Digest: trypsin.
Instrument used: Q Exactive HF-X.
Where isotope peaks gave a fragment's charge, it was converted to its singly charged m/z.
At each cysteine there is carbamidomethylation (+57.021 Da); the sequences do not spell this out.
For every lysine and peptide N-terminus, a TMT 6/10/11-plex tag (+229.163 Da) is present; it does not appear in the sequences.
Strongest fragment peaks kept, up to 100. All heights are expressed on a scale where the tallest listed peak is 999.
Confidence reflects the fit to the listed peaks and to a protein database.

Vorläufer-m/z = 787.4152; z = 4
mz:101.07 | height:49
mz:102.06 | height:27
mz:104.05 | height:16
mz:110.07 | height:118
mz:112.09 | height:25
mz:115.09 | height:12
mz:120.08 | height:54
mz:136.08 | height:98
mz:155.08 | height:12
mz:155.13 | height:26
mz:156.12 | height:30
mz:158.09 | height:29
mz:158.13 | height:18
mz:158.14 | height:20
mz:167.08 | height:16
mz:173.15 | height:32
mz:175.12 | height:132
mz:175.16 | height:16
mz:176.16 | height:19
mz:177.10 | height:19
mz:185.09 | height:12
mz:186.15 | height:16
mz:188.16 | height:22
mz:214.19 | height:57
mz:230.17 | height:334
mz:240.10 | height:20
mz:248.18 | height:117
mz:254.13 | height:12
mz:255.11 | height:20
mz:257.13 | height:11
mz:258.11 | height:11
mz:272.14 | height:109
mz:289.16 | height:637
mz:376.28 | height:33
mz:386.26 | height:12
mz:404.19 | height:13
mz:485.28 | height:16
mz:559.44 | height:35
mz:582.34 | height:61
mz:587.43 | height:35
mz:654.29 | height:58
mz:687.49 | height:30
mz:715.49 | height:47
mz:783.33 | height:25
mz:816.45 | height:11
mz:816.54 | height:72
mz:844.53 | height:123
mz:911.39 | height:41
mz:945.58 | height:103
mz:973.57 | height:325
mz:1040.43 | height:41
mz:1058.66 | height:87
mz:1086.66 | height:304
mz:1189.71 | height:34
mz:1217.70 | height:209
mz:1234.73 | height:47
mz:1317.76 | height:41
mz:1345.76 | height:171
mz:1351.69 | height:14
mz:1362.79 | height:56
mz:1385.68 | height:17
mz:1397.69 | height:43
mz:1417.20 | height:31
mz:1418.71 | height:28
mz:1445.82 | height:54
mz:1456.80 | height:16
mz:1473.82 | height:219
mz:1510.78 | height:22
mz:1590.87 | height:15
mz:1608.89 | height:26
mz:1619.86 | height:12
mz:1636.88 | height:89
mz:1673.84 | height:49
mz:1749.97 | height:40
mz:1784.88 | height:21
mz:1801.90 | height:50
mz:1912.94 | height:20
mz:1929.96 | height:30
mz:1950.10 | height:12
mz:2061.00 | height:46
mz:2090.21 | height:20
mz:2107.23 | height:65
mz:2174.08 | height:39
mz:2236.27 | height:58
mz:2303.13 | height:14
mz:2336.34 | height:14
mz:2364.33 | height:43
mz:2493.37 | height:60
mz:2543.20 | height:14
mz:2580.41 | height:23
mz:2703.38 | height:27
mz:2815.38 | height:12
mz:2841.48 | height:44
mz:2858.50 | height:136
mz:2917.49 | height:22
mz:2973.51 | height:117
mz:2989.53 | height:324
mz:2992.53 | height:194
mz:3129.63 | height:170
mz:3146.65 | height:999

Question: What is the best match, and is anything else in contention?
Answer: KQEELMQQYLKEQESYDNR
Assignment confidence: confident, 99%
Alternatives: none

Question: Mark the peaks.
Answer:
ion	m/z
imm. Q	101.07
imm. E	102.06
imm. M	104.05
imm. R-NH3	112.09
imm. Y	136.08
y1-NH3	158.09
y1	175.12
intact tag	230.17
int. QE-H2O	240.10
int. QQ	257.13
int. QE	258.11
y2-NH3	272.14
y2	289.16
y3	404.19
a1	559.44
b1	587.43
y5	654.29
a2	687.49
b2	715.49
y6	783.33
a3	816.54
b3	844.53
y7	911.39
a4	945.58
b4	973.57
y8	1040.43
a5	1058.66
b5	1086.66
a6	1189.71
b6	1217.70
a7	1317.76
b7	1345.76
y9	1397.69
a8	1445.82
b8-NH3	1456.80
b8	1473.82
y10	1510.78
a9	1608.89
b9-NH3	1619.86
b9	1636.88
y11	1673.84
b10	1749.97
y12-NH3	1784.88
y12	1801.90
y13-NH3	1912.94
y13	1929.96
y14	2061.00
b11-NH3	2090.21
b11	2107.23
y15	2174.08
b12	2236.27
y16	2303.13
a13	2336.34
b13	2364.33
b14	2493.37
y18-NH3	2543.20
b15	2580.41
b17-NH3	2841.48
b17	2858.50
precursor	3146.65

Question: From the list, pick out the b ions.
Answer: b1, b2, b3, b4, b5, b6, b7, b8, b9, b10, b11, b12, b13, b14, b15 and b17.

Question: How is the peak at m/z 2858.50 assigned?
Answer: Ion b17 is the peak at m/z 2858.50: the first 17 residues (KQEELMQQYLKEQESYD), charge 1+.